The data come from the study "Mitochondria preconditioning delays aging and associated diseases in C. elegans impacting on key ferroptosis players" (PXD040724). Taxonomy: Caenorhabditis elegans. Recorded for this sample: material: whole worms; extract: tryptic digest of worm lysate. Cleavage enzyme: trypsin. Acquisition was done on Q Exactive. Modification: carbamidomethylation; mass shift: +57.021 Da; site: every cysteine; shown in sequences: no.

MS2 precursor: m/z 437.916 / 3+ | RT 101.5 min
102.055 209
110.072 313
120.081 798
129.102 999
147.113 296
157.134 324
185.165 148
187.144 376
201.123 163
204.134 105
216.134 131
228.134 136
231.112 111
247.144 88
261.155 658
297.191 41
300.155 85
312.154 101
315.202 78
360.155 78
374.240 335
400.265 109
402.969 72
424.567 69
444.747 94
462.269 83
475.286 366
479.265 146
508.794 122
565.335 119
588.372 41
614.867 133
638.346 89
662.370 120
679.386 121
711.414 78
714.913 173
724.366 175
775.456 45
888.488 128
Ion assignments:
ion	m/z
y1-H2O+	129.102
imm F	120.081
y3+	261.155
y5+	475.286
y4+	374.240
y1+	147.113
b6+	724.366
int. IGG	228.134
b2+	216.134
y2+	204.134
b4+	462.269
b3+	315.202
b3-H2O+	297.191
y6+	588.372
Matches:
1. SKVFFDITIGGK [firm]
Formula: C62H98N14O17
Theoretical neutral mass: 1310.7234 Da
Backbone bonds with an ion: 9 of 11
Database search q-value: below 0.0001
From protein: Peptidyl-prolyl cis-trans isomerase 3 (cyn-3, P52011)
Residues the ladder does not order: S1-K2, F5-D6